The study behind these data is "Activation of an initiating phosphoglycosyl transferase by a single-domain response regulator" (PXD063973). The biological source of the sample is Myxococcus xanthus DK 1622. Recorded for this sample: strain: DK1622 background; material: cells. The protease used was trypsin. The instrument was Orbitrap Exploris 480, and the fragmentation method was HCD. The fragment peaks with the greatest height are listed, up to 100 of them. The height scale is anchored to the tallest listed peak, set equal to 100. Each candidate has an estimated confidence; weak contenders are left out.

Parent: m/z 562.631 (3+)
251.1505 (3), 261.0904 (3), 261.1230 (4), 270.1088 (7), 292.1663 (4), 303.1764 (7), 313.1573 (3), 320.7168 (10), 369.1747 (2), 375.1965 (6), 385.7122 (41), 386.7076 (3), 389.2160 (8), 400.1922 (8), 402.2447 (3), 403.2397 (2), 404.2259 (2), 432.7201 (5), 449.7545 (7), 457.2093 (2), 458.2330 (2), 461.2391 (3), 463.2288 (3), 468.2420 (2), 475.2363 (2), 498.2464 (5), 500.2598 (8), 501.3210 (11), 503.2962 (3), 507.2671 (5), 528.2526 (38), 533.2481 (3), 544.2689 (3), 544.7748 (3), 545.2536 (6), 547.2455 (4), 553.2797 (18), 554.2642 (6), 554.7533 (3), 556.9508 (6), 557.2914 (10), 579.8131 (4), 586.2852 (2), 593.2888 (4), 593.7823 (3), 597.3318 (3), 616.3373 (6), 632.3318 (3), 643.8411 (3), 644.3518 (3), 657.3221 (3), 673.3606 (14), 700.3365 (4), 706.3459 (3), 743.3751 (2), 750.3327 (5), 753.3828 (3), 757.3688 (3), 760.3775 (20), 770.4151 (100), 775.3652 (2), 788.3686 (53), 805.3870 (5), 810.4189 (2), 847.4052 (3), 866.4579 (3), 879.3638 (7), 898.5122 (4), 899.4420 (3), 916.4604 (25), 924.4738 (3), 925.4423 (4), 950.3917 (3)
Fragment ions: y3 +AGR 303.1764, y4 +V 402.2447, y5 +V 501.3210, y6 +D 616.3373, y7 +G 673.3606, y8 +P 770.4151, y8++ 385.7122, y9 +K 898.5122, y9++ 449.7545, y11++ +PY 579.8131, y13++ +GA 643.8411, b4 400.1922, b5 +G 457.2093, b6 +A 528.2526, b7++ +P 313.1573, b8 +Y 788.3686, b9 +K 916.4604, b10++ +P 507.2671, b12++ +GD 593.2888, y8-NH3 753.3828, b9-NH3 899.4420, a6 500.2598, precursor-NH3+++ 556.9508, internal PY 261.1230, internal PGD 270.1088, internal YK 292.1663, internal PGDV 369.1747, internal PYK 389.2160, internal PGDVV 468.2420
Proposed peptide: RGADGAPYKPGDVVAGR
P(correct): 99%
Modifications: none | Chemical formula: C72H116N24O23 | Theoretical neutral mass: 1684.8645 Da | Share of listed intensity explained: 66% | Bonds covered: 11 of 16 | Protein match: Protein kinase domain protein (MXAN_2077, Q1DAL7) | Position in protein: 38-54 | Organism: Myxococcus xanthus | Neutral mass: 1684.871 Da